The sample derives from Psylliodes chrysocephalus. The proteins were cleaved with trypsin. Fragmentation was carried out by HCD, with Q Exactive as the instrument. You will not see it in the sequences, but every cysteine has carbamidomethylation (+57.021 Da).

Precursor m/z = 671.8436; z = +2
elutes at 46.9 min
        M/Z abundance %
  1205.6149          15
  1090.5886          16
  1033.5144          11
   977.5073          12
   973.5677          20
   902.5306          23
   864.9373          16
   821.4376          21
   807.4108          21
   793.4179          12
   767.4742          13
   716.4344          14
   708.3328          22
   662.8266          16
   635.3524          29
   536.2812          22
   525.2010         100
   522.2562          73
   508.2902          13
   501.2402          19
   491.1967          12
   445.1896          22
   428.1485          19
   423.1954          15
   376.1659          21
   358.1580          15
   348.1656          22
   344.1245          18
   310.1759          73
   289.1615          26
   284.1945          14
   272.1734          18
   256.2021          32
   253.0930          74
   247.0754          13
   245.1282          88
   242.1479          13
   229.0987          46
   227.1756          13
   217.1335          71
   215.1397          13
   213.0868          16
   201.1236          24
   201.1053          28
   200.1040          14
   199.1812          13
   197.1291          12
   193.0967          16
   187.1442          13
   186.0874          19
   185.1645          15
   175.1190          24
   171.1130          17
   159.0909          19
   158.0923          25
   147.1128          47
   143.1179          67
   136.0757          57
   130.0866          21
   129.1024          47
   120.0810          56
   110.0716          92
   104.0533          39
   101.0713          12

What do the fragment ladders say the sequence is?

The uncharged mass of the precursor at m/z 671.8436 (2+) is 1341.673 Da.

y series, C-terminal residue first, counted from water plus a proton (19.018):
y1 147.1128: +128.0950 = K
y2 310.1759: +163.0631 = Y
y4 522.2562: +212.0803 = maybe D + P; order not shown
y5 708.3328: +186.0766 = W
y6 807.4108: +99.0780 = V
y8 977.5073: +170.0965 = maybe A + V, or G + L/I; order not shown
y9 1090.5886: +113.0813 = L/I
y10 1205.6149: +115.0263 = D
From: last y ion; to: whole peptide (MH+); difference: 137.07 = H

b-ion ladder, read starting at the N-terminus, from a single proton (1.007):
b2 253.0930: +252.0857 = maybe D + H; order not shown
b4 423.1954: +170.1024 = maybe A + V, or G + L/I; order not shown
b5 536.2812: +113.0858 = L/I
b6 635.3524: +99.0712 = V
b7 821.4376: +186.0852 = W
b9 1033.5144: +212.0768 = maybe D + P; order not shown
Subtracting water and the last b ion from MH+: 291.15 = maybe K + Y; order not shown

Given the precursor mass, the b ion at 423.1954 and the y ion at 977.5073 break bonds that are 57.02 apart: G

Sequence with mass gaps: HDLGLVW<gap 212.0768>YK. Any L could be I.

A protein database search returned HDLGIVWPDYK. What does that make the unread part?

- PD: calculated 212.080, observed 212.0768
Calculated mass 1341.672 Da; observed 1341.673 Da.

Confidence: 0.99
What each peak is: 110.0716 Imm-H, 253.0930 b2, 310.1759 y2, 522.2562 y4, 136.0757 Imm-Y, 129.1024 y1-H2O, 147.1128 y1, 635.3524 b6, 708.3328 y5, 536.2812 b5, 348.1656 b3-H2O, 821.4376 b7, 130.0866 y1-NH3, 807.4108 y6, 159.0909 Imm-W, 662.8266 precursor-H2O(2+), 1090.5886 y9, 423.1954 b4, 1205.6149 y10, 284.1945 internal LGI, 508.2902 a5, 977.5073 y8, 1033.5144 b9